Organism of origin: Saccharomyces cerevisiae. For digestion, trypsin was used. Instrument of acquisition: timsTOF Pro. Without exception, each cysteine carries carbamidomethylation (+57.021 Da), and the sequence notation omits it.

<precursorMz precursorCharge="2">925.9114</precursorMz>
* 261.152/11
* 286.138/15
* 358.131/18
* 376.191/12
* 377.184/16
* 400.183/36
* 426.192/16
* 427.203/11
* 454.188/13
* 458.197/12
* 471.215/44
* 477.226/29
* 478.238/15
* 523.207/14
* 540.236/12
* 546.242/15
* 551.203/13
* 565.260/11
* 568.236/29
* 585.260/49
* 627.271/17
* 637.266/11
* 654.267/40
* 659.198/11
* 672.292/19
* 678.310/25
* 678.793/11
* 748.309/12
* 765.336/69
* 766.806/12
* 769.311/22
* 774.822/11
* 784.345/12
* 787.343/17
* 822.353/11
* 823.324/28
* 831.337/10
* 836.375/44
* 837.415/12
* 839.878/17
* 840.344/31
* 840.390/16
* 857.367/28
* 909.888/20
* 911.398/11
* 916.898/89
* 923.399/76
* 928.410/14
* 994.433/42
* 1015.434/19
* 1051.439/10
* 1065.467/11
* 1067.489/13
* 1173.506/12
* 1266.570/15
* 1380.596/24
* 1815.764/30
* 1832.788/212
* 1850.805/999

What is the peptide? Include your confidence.
GDLNANSNAASASNSTDNK
Posterior probability: 99%
Other contenders: none found

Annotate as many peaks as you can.
261.152 = y2+ | 477.226 = y4+ | 678.310 = y6+ | 765.336 = y7+ | 836.375 = y8+ | 923.399 = y9+ | 994.433 = y10+ | 1065.467 = y11+ | 1266.570 = y13+ | 1380.596 = y14+ | 839.878 = y17++ | 286.138 = b3+ | 400.183 = b4+ | 471.215 = b5+ | 585.260 = b6+ | 672.292 = b7+ | 857.367 = b9+ | 928.410 = b10+ | 1015.434 = b11+ | 1173.506 = b13+ | 546.242 = y5-H2O+ | 748.309 = y7-NH3+ | 774.822 = y16-NH3++ | 454.188 = b5-NH3+ | 568.236 = b6-NH3+ | 769.311 = b8-NH3+ | 840.344 = b9-NH3+ | 911.398 = b10-NH3+ | 916.898 = precursor-H2O++ | 1850.805 = precursor+

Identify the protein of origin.
Casein kinase I homolog HRR25 (HRR25, P29295), residues 311 to 329.